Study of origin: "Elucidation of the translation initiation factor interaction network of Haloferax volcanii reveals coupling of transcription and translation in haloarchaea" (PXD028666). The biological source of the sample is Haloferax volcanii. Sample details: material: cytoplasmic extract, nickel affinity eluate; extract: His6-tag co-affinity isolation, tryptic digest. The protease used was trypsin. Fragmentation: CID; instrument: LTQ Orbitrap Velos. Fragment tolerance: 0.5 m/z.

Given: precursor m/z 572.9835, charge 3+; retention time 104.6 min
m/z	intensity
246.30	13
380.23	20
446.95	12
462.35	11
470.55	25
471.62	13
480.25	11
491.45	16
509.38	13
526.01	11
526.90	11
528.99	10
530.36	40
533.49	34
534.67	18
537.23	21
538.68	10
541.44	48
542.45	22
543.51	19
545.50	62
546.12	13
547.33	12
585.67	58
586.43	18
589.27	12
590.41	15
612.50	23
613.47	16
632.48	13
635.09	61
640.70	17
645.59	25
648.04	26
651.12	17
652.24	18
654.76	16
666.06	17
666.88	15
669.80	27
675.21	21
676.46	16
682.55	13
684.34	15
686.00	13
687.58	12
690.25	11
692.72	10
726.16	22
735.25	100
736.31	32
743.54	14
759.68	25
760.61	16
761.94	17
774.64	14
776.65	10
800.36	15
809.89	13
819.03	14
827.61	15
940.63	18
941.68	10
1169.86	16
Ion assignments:
- 246.30: y2 +VK
- 470.55: y4 +SH
- 541.44: y5 +A
- 612.50: y6 +A
- 759.68: y7 +F
- 537.23: y10^2 +LSL
- 1169.86: y11 +P
- 585.67: y11^2
- 635.09: y12^2 +V
- 735.25: y14^2 +TV
- 645.59: b6
- 589.27: b11^2
- 530.36: b5-H2O
- 480.25: b9^2 or y9^2
- 542.45: y5 iso1
Proposed sequence: TM[+15.9949]TVVPLSLFAASHVK
Confidence: 0.99
Not ruled out: n/a
Modifications: oxidation on M2 | Molecular formula: C78H129N19O22S | Monoisotopic mass: 1715.9280 Da | Precursor error: +0.4 ppm | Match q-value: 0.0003 | Precursor neutral mass: 1715.929 Da